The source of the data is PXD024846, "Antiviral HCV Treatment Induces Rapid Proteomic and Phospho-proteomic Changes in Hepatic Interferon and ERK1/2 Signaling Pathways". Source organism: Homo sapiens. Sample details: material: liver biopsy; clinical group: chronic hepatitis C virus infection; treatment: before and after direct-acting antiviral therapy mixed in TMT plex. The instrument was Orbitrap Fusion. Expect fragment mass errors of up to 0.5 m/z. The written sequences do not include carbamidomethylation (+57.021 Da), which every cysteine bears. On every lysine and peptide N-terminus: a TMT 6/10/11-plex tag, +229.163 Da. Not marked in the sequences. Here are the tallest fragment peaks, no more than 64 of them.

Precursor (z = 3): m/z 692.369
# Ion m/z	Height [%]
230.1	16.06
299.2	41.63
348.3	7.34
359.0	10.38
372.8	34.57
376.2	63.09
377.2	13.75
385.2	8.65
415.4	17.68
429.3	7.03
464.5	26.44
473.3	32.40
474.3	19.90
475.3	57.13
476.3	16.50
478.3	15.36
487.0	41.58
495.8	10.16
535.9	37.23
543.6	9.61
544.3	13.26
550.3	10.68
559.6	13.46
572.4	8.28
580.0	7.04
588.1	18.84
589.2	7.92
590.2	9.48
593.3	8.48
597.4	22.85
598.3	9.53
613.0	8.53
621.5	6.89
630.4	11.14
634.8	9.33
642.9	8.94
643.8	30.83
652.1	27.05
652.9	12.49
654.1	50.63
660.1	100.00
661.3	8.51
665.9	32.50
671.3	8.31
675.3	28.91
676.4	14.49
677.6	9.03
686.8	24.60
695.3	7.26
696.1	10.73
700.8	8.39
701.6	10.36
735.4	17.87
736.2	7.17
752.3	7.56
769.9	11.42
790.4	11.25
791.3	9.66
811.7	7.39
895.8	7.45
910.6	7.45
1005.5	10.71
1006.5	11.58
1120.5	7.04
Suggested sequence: RQT[Phospho]FIDNTDSIVK - 99%
Formula: C82[13C]8H150N21[15N]2O30P; Matched intensity: 54%; Bonds covered: 7 of 12; Protein match: Ras GTPase-activating-like protein IQGAP2 (IQGAP2, Q13576); Residues: 714-726; Species: Homo sapiens; Precursor neutral mass: 2074.085 Da
Marked peaks:
mz,ion
660.1,precursor-H3PO4^3
376.2,y1
475.3,y2
299.2,b3-H3PO4^2
487.0,b6-H3PO4^2
535.9,b6^2
372.8,b4-H3PO4^2
643.8,b8^2
675.3,y4
652.1,b9-H3PO4^2
597.4,b3-H3PO4
735.4,b10-H2O^2
476.3,y2 iso1
478.3,b5^2
676.4,y4 iso1
377.2,y1 iso1
790.4,y5
1005.5,y7
598.3,b3-H3PO4 iso1
700.8,b9^2
752.3,b11-H3PO4^2
348.3,b3^2
1120.5,y8
429.3,b5-H3PO4^2